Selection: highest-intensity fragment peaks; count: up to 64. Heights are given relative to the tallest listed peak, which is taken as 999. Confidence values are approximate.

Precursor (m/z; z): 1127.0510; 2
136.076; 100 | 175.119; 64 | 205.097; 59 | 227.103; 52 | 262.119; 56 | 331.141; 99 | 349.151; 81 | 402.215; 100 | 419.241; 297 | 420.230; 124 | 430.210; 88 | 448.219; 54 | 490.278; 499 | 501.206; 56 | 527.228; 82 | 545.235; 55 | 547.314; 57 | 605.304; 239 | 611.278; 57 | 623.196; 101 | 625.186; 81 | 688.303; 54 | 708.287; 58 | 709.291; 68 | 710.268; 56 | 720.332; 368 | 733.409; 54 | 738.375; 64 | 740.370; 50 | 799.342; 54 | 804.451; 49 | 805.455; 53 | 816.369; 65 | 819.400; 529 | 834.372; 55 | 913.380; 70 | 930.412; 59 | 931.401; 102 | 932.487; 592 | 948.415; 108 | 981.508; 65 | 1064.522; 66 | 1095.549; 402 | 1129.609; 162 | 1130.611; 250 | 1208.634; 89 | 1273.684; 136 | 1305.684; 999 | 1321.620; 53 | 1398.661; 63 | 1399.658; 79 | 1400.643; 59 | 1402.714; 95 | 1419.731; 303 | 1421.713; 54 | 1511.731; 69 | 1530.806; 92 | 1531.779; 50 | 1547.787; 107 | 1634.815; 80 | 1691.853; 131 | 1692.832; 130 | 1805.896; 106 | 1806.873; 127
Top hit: GFGSVNGSQNPLYIVDDAPFR - 0.99
PTMs: none; Chemical formula: C101H149N27O32; Calculated monoisotopic mass: 2252.0862 Da; Mass error: +0.6 ppm; Explained intensity: 69%; Precursor neutral mass: 2252.087 Da; Order not shown by the fragments: G1-F2, P19-F20
What each peak is: y1 (175.119), y3 (419.241), y4 (490.278), y5 (605.304), y6 (720.332), y7 (819.400), y8 (932.487), y9 (1095.549), y10 (1208.634), y11 (1305.684), y12 (1419.731), y13 (1547.787), y14 (1634.815), y15 (1691.853), y16 (1805.896), b2 (205.097), b3 (262.119), b4 (349.151), b5 (448.219), b9 (834.372), b10 (948.415), b13 (1321.620), y3-NH3 (402.215), y12-NH3 (1402.714), b4-H2O (331.141), b5-H2O (430.210), b6-NH3 (545.235), b8-H2O (688.303), b9-H2O (816.369), b10-H2O (930.412), immonium Y (136.076)

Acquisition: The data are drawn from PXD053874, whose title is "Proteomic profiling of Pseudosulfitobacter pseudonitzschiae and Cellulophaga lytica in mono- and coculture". Species listed for the study: Cellulophaga lytica and Pseudosulfitobacter pseudonitzschiae. Sample conditions: material: cells from agar colonies; medium: RMAR agar (1.2% agar). Proteolysis: trypsin. How were the spectra acquired? On Orbitrap Exploris 480, using HCD.